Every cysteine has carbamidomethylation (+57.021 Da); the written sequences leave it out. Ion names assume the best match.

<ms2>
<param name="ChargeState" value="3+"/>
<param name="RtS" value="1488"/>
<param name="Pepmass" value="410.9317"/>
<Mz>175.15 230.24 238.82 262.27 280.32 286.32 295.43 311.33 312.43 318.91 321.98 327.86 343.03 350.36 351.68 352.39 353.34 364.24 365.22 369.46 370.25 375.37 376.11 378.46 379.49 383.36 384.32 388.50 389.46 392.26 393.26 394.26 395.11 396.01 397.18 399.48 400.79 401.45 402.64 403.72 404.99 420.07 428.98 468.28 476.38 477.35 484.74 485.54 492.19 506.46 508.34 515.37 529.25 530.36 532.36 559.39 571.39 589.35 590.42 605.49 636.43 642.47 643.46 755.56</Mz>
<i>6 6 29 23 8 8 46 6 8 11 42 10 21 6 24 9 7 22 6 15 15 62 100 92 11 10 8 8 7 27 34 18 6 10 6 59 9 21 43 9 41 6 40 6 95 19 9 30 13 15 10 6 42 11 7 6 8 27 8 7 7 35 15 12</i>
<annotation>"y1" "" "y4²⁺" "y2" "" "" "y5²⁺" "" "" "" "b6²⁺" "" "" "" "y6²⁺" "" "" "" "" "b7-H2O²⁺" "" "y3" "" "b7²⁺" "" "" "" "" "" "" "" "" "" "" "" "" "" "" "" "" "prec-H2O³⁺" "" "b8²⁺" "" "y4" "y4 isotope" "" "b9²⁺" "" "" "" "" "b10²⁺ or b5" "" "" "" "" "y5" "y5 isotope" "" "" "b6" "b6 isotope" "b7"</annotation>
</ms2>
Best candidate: KVSTILITLSR
Reliability: very strong
Modifications: none | Molecular formula: C55H103N15O16 | Matched intensity: 52% | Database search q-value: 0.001 | Organism: Leishmania infantum | Neutral mass: 1229.773 Da | Order not shown by the fragments: K1-I5

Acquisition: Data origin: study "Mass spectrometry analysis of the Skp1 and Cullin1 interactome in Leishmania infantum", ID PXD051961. The analysed material came from Leishmania infantum. Affinity purification–mass spectrometry was used to define the interactomes of the Cullin-1-RING ligase components SKP1 and CUL1 in Leishmania infantum promastigotes. Lines expressing endogenously tagged 3xmyc-mCherry::SKP1 or 3xmyc-mCherry::CUL1 (three replicates each) were immunoprecipitated with anti-myc beads and compared to the untagged parental Cas9 T7 line (two replicates) as a negative control. The sample: material: promastigote cells; genotype: parental Cas9 T7 (untagged control); treatment: anti-myc pull-down, no bait (control); extract: anti-myc immunoprecipitate, on-bead tryptic digest. The proteins were cleaved with trypsin. These are CID spectra acquired on LTQ Orbitrap Velos. Expect fragment mass errors of up to 0.5 m/z.